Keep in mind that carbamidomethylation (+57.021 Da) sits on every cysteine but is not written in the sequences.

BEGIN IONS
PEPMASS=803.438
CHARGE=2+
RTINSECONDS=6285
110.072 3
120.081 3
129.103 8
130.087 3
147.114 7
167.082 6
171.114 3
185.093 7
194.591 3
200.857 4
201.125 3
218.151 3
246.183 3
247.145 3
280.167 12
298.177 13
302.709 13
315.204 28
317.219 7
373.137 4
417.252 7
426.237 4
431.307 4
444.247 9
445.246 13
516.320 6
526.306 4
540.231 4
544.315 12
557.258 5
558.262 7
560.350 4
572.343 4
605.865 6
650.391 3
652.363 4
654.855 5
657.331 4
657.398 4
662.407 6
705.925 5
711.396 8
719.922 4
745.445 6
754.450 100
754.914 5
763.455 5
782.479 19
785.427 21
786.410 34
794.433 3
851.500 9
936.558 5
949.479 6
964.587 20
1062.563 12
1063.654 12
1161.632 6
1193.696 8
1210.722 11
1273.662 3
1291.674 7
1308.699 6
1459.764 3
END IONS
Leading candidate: PSLFVLS[+79.9663]PIKEPAK 99%
Molecular formula: C73H121N16O22P; Calculated mass: 1604.8579 Da; Intensity explained: 75%; Bond coverage: 12 of 13; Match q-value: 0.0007; Species: Homo sapiens; Measured neutral mass: 1604.861 Da; Order not shown by the fragments: P8-I9
Labelled peaks:
ion	m/z
immonium F	120.081
y1-H2O	129.103
y1-NH3	130.087
y1	147.114
b2-H2O	167.082
b2	185.093
y2-NH3	201.125
y2	218.151
internal-FV	247.145
b3-H2O	280.167
b3	298.177
y3	315.204
a4	417.252
y4-H2O	426.237
y4	444.247
b4	445.246
a5	516.320
b5-H2O	526.306
b5	544.315
y5	572.343
y11-H3PO4²⁺	605.865
y11²⁺	654.855
b6	657.398
y12-H3PO4²⁺	662.407
y13-H3PO4²⁺	705.925
y12²⁺	711.396
precursor-H3PO4²⁺	754.450
y13²⁺	754.914
y7	782.479
precursor-H2O²⁺	794.433
y8-H3PO4	851.500
b9-H3PO4	936.558
y8	949.479
y9-H3PO4	964.587
y9	1062.563
y10-H3PO4	1063.654
y10	1161.632
b11-H3PO4	1193.696
y11-H3PO4	1210.722
b11-H2O	1273.662
b11	1291.674
y11	1308.699
b13	1459.764

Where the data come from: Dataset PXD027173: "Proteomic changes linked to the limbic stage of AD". Sample: Homo sapiens. Postmortem brain regions affected in the limbic stage of Alzheimer's disease (Braak III-IV) were compared with control brains by global proteomics, acetylation stoichiometry and phosphoproteomics. The regions are total hippocampus, CA1, entorhinal cortex and perirhinal cortex. Only 7 runs are deposited here, all from Alzheimer's disease tissue, mostly phosphoproteome runs. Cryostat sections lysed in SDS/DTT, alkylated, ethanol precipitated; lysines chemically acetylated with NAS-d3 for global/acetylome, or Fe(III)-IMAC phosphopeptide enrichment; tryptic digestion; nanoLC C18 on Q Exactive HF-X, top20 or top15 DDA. The sample: material: brain tissue, perirhinal cortex; clinical group: Alzheimer's disease (Braak stage III-IV); extract: Fe(III)-IMAC phosphopeptide enrichment. The digesting enzyme was trypsin. Fragmentation by HCD.